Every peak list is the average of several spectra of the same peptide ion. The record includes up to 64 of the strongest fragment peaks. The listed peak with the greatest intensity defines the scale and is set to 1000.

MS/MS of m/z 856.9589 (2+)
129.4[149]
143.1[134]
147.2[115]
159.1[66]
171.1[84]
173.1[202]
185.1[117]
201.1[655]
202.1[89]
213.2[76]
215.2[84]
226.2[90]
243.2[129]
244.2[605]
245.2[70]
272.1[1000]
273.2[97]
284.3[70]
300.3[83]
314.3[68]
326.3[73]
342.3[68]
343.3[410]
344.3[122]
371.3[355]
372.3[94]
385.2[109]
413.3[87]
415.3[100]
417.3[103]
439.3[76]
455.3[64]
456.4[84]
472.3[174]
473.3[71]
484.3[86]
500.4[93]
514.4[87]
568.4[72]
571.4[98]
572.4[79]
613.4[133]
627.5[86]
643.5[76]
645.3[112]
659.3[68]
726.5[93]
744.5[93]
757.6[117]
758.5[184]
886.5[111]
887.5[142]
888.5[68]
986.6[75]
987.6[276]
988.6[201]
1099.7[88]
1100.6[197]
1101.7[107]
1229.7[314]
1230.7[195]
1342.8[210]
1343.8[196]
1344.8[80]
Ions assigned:
ion	m/z
y1 +K	147.2
y3 +VP	343.3
y4 +E	472.3
y5 +V	571.4
y6 +W	757.6
y7 +E	886.5
y8 +T	987.6
y9 +I	1100.6
y10 +E	1229.7
y11 +I	1342.8
b2 +AE	201.1
b3 +A	272.1
b4 +V	371.3
b5 +I	484.3
b6 +E	613.4
b7 +I	726.5
y2-H2O	226.2
y3-NH3	326.3
y4-NH3	455.3
a2	173.1
a5	456.4
y2 or a3	244.2
immonium W	159.1
b4 iso1	372.3
y4 iso1	473.3
y8 iso1	988.6
y9 iso1	1101.7
y10 iso1	1230.7
y11 iso1	1343.8
Shortlist: {"AEAVIEITEWVEVPK": "99%"}
Calculated mass: 1711.9033 Da
Bonds covered: 12 of 14

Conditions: Sample organism: Zea mays. Ions fragmented via HCD. Fragment tolerance: 0.5 m/z.